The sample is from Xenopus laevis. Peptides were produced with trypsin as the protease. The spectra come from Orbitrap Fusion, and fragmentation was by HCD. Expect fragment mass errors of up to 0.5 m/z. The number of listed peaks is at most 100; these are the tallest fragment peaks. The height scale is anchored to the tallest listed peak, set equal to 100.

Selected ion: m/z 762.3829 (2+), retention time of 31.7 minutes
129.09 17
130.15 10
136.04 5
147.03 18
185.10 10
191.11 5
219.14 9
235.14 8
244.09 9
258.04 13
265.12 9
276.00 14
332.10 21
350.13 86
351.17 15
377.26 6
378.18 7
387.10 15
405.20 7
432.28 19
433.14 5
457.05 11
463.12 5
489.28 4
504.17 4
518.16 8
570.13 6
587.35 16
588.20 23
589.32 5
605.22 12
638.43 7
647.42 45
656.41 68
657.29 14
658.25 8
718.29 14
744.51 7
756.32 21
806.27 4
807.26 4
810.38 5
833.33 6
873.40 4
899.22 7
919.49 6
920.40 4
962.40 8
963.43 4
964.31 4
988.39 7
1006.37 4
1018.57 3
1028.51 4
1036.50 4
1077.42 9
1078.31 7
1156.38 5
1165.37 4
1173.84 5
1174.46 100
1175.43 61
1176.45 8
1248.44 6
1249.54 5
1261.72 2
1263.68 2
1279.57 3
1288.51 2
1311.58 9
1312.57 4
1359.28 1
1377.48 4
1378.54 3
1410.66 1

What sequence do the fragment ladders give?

The neutral mass calculated from the precursor m/z 762.3829 and charge 2+ is 1522.751 Da.

The y-ion series, read from the C-terminus, with a start of 19.018 (water plus a proton):
y1 147.03: +128.01 = K/Q
y2 276.00: +128.97 = E
y3 405.20: +129.20 = E
y4 518.16: +112.96 = L/I
y5 605.22: +87.06 = S
y6 718.29: +113.07 = L/I
y7 833.33: +115.04 = D
y8 962.40: +129.07 = E
y9 1077.42: +115.02 = D
y10 1174.46: +97.04 = P
y11 1311.58: +137.12 = H
y12 1410.66: +99.08 = V
Final y -> MH+: 113.10 = L/I

b ladder as read from the N-terminus, with a proton (1.007) as the base:
b? 350.13: +349.12 = a gap that fits W + Y (order open)
b? 806.27: +456.14 = a stretch of undetermined residues
b? 919.49: +113.22 = L/I
b? 1006.37: +86.88 = S
b? 1248.44: +242.07 = a gap that fits E + L/I, or K/Q + N (order open)
b? 1377.48: +129.04 = E
Between the last b ion and the whole peptide (MH+ - H2O): 128.27 = K/Q

The matching sequence is LVHPDEDISLEEK, which has a calculated mass of 1522.752 Da. Caveat: nothing in these steps tells L from I or K from Q.

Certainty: 0.99
Identified fragments:
129.09: y1-H2O
147.03: y1
185.10: a2
258.04: y2-H2O
276.00: y2
332.10: b3-H2O
350.13: b3
351.17: b3 isotope
387.10: y3-H2O
405.20: y3
518.16: y4
588.20: y5-NH3 or y10 2+
605.22: y5
647.42: y11-H2O 2+
656.41: y11 2+
718.29: y6
806.27: b7
833.33: y7
919.49: b8
920.40: b8 isotope
962.40: y8
963.43: y8 isotope
988.39: b9-H2O
1006.37: b9
1077.42: y9
1078.31: y9 isotope
1156.38: y10-H2O
1174.46: y10
1175.43: y10 isotope
1248.44: b11
1249.54: b11 isotope
1311.58: y11
1312.57: y11 isotope
1377.48: b12
1378.54: b12 isotope
1410.66: y12